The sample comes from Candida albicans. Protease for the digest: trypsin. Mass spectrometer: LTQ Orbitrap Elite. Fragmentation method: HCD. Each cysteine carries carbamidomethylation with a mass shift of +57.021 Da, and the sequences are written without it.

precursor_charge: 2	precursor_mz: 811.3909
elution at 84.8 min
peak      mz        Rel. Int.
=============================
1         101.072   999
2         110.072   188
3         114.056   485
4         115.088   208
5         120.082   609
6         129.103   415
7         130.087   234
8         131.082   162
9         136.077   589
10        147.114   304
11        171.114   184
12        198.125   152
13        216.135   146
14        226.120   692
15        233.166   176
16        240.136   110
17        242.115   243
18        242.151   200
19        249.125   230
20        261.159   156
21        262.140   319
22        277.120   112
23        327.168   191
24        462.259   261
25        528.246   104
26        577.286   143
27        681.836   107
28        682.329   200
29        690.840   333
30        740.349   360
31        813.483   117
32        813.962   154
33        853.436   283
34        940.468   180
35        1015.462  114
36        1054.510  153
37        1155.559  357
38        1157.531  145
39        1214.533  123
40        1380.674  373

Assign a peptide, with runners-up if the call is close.
[Acetyl]-AQPQTNSIYDSIDK
Confidence: 99%

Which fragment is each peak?
m/z 101.072: Imm-Q
m/z 226.120: int. QP
m/z 136.077: Imm-Y
m/z 114.056: b1
m/z 129.103: y1-H2O
m/z 1380.674: y12
m/z 740.349: y6
m/z 1155.559: y10
m/z 690.840: y12^2
m/z 262.140: y2
m/z 147.114: y1
m/z 853.436: y7
m/z 462.259: y4
m/z 242.115: b2
m/z 130.087: y1-NH3
m/z 327.168: int. PQT
m/z 940.468: y8
m/z 1054.510: y9
m/z 198.125: int. QP-CO
m/z 577.286: y5
m/z 681.836: y12-H2O^2
m/z 528.246: int. PQTNS

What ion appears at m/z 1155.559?
The peak at m/z 1155.559 is assigned to y10, which represents the last 10 residues (TNSIYDSIDK), charge 1+.

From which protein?
Altered inheritance of mitochondria protein 19, mitochondrial (CAALFM_CR06820WA, A0A1D8PTC9), residues 26 to 39.

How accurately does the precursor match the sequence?
By calculation the m/z is 811.3888, which means an error of +2.5 ppm.